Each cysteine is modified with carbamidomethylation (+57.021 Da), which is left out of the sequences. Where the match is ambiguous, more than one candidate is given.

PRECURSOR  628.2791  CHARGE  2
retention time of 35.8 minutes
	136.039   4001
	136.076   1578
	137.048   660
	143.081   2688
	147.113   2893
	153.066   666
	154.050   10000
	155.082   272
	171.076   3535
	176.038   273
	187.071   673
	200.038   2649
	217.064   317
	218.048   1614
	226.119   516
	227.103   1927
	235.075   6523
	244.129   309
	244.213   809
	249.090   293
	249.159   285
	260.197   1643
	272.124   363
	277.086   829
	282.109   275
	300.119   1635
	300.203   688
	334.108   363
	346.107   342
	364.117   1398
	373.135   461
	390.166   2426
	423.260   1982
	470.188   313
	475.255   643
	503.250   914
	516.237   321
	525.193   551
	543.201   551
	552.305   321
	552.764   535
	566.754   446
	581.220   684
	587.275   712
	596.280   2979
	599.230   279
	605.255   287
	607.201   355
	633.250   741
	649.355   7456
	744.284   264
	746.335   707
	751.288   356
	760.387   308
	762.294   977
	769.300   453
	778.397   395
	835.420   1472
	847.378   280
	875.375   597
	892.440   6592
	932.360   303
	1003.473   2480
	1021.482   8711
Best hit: SM[+15.9949]EGGEPEYIK
Conf.: almost certain
Modifications: oxidation on M2
Calculated mass: 1254.5438 Da
Share of listed intensity explained: 64%
Bond coverage: 9 of 10
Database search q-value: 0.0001
Order not shown by the fragments: S1-M2
Fragment annotation: {"y1": 147.113, "y2": 260.197, "y3": 423.260, "y4": 552.305, "y5": 649.355, "y6": 778.397, "y7": 835.420, "y8": 892.440, "y9": 1021.482, "b2": 235.075, "b3": 364.117, "b6": 607.201, "y6-H2O": 760.387, "y9-H2O": 1003.473, "b2-CH4SO": 171.076, "b2-H2O": 217.064, "b3-CH4SO": 300.119, "b3-H2O": 346.107, "b6-CH4SO": 543.201, "b8-CH4SO": 769.300, "b9-CH4SO": 932.360, "prec-CH4SO²⁺": 596.280, "internal EG": 187.071, "internal EP": 227.103, "internal M[+15.9949]E-CO": 249.090, "internal M[+15.9949]E": 277.086, "internal M[+15.9949]EG": 334.108, "internal EGGE": 373.135, "internal PEY": 390.166, "internal PEYI": 503.250, "Imm-Y": 136.076}

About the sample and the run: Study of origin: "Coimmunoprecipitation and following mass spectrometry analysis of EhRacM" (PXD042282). The sample originates from Entamoeba histolytica HM-1:IMSS. The sample: strain: HM-1:IMSS; material: trophozoites; genotype: empty vector (pEhEx-HA mock); treatment: DSP crosslinking; medium: BIS medium; extract: anti-HA co-immunoprecipitation eluate. Digestion of the proteins employed trypsin. Instrument: Orbitrap Fusion Lumos.